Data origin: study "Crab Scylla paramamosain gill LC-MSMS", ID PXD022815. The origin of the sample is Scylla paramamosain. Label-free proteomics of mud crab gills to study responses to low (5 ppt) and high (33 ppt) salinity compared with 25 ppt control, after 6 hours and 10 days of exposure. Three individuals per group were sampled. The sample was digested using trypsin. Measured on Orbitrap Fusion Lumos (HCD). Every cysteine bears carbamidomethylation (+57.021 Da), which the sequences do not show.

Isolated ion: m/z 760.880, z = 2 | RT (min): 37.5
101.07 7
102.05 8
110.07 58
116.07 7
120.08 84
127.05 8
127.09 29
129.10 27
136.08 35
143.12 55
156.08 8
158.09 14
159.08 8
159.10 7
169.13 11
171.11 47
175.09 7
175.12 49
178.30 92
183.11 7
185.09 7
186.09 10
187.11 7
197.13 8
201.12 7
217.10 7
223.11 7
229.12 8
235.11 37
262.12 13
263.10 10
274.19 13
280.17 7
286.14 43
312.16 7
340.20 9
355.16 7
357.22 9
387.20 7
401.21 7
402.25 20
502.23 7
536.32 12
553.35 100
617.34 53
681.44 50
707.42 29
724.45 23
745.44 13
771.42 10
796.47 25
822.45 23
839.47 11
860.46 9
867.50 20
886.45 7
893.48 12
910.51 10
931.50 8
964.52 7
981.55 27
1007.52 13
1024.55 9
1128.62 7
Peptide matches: no peptide assigned
Measured neutral mass: 1519.745 Da